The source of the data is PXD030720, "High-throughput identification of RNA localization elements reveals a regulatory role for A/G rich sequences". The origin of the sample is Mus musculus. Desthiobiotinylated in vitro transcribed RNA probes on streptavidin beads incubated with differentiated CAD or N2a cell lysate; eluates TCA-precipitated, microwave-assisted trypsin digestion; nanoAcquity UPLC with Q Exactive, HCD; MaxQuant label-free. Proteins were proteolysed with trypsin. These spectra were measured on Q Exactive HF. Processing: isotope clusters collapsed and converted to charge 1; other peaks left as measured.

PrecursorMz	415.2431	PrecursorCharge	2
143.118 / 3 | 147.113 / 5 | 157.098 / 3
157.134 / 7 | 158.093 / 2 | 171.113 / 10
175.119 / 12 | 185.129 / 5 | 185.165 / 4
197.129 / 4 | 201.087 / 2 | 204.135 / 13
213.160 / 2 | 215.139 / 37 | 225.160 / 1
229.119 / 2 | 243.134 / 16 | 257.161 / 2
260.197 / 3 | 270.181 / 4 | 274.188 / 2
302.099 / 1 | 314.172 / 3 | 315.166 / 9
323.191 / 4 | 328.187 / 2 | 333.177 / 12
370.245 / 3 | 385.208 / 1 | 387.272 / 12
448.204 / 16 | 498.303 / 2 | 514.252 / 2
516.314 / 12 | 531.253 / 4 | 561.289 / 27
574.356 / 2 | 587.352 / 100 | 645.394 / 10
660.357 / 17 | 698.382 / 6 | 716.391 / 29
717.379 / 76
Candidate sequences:
1) LEAEIVR (confidence 0.99)
Formula: C36H64N10O12
Calculated monoisotopic mass: 828.4705 Da
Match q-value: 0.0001
Species: Mus musculus
Order taken from the database: none
Peaks accounted for: 158.093 [y1-NH3] | 175.119 [y1] | 185.165 [internal-IV-CO] | 201.087 [internal-EA] | 213.160 [internal-IV] | 215.139 [a2] | 243.134 [b2] | 257.161 [y2-NH3] | 274.188 [y2] | 314.172 [b3] | 370.245 [y3-NH3] | 387.272 [y3] | 498.303 [y4-H2O] | 516.314 [y4] | 587.352 [y5] | 698.382 [y6-H2O] | 716.391 [y6]